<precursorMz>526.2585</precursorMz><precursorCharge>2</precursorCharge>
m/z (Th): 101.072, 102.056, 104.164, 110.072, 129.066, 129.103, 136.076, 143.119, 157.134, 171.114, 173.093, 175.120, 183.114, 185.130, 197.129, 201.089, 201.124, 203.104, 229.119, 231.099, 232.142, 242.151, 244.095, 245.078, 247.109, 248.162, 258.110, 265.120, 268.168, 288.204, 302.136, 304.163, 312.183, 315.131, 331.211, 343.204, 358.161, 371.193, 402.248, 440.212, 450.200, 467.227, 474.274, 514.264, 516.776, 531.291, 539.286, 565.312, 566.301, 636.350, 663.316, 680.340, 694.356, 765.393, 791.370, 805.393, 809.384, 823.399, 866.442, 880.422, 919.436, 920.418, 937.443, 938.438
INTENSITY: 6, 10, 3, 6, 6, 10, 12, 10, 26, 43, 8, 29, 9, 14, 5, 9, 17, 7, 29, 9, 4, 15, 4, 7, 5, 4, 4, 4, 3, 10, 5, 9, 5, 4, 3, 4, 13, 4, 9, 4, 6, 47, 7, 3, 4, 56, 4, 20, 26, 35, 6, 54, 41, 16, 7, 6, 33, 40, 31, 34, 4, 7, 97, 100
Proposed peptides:
- LDEYGGELR - confident
Mods: none
Mass error: +4.0 ppm
Explained intensity: 26%
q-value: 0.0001
Protein match: NADH oxidase (DEACI_1308, A0A8S0W3M4)
Protein positions: 185-193
Taxon: Acididesulfobacillus acetoxydans
Precursor neutral mass: 1050.502 Da
Marked peaks:
531.291 → y(5)
694.356 → y(6)
823.399 → y(7)
229.119 → b(2)
175.120 → y(1)
201.124 → a(2)
358.161 → b(3)
136.076 → immonium Y
102.056 → immonium E
288.204 → y(2)
474.274 → y(4)
920.418 → y(8)-H2O
805.393 → y(7)-H2O
244.095 → internal-GGE
514.264 → y(5)-NH3

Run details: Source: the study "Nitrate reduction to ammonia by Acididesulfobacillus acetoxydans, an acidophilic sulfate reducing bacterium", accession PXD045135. Sample organism: Acididesulfobacillus acetoxydans. The sample: strain: DSM 29876; material: cells; medium: anoxic basal medium with glycerol and yeast extract; time: mid-exponential phase; treatment: nitrate as electron acceptor (20 mM nitrate). Protease for the digest: trypsin. How were the spectra acquired? On Orbitrap Exploris 480, using HCD.